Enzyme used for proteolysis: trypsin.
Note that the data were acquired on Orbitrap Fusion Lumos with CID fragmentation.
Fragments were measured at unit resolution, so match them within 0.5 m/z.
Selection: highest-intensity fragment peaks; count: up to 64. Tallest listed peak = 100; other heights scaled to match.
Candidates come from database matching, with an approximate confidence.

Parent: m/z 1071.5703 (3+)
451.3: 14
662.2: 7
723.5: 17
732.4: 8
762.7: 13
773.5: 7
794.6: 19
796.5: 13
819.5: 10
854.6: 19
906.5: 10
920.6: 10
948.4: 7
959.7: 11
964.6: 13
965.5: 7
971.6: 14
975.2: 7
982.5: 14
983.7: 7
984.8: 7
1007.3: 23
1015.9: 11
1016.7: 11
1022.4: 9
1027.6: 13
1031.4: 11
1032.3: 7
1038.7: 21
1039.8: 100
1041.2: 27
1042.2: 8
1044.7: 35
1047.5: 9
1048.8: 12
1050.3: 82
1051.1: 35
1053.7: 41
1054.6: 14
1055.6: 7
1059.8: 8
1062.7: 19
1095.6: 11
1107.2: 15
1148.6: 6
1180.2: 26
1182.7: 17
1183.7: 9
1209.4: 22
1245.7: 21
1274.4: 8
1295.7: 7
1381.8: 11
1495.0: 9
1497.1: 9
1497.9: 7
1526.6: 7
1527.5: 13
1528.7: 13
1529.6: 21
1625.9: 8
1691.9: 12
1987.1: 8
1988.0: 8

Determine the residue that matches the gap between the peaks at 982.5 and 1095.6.
The interval measures 113.1 and matches leucine or isoleucine (L/I), residue mass 113.1.

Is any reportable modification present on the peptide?
Yes, it has a TMTpro tag on the N-terminus, oxidation on M1, a TMTpro tag on K5 and a TMTpro tag on K20.

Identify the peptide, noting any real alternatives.
[TMTpro]-M[Oxidation]QTDK[TMTpro]PFDQTTISLQMGTNK[TMTpro] [near certain, 99%]

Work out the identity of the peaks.
451.3 -> y1 | 723.5 -> y4 | 854.6 -> y5 | 982.5 -> y6 | 1095.6 -> y7 | 1182.7 -> y8 | 1295.7 -> y9 | 1497.9 -> y11 | 1625.9 -> y12 | 1209.4 -> y16 2+ | 796.5 -> b4 | 794.6 -> b8 2+ | 959.7 -> b11 2+ | 1015.9 -> b12 2+ | 1059.8 -> b13 2+ | 1180.2 -> b15 2+ | 1245.7 -> b16 2+ | 1274.4 -> b17 2+ | 964.6 -> y6-H2O | 1007.3 -> b12-H2O 2+ | 1107.2 -> b14-H2O 2+ | 983.7 -> y6 isotope | 1183.7 -> y8 isotope

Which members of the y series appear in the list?
y1, y4, y5, y6, y7, y8, y9, y11, y12 and y16.